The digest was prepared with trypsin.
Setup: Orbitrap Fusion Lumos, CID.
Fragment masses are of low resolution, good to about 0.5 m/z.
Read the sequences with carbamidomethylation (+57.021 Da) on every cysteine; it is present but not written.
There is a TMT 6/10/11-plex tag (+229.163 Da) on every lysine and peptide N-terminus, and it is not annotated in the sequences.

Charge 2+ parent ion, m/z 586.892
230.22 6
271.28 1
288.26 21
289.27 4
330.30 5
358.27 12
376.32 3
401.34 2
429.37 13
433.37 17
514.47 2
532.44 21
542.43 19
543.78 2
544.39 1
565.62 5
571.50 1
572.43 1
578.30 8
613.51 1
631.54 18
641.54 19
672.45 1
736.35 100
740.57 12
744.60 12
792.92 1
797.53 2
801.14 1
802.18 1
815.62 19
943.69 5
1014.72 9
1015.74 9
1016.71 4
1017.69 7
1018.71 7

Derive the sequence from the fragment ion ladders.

The precursor m/z of 586.892 at charge 2+ translates to a neutral mass of 1171.769 Da.

y ions in order from the C-terminus, measured from water plus a proton (19.018):
y1 376.32: +357.30 = K(+229.16)
y2 433.37: +57.05 = G
y3 532.44: +99.07 = V
y4 631.54: +99.10 = V
y5 744.60: +113.06 = L/I
y6 815.62: +71.02 = A
Remaining mass between the last y ion and MH+: 357.16 = Q with the terminal +229.16

b ions read from the N-terminal end; the starting point is a proton (1.007):
b1 358.27: +357.26 = Q with the terminal +229.16
b2 429.37: +71.10 = A
b3 542.43: +113.06 = L/I
b4 641.54: +99.11 = V
b5 740.57: +99.03 = V
How far from the last b ion to MH+ minus water? 414.20 = a gap that may be G + K(+229.16) (this step gives no order)

Answer: the peptide is QALVVGK, with calculated mass 1171.769 Da. Note that the steps do not separate L from I.

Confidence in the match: firm, 99%
Fragment ions: [(376.32, "y1"), (433.37, "y2"), (532.44, "y3"), (631.54, "y4"), (744.60, "y5"), (815.62, "y6"), (358.27, "b1"), (429.37, "b2"), (542.43, "b3"), (641.54, "b4"), (740.57, "b5"), (330.30, "a1"), (401.34, "a2")]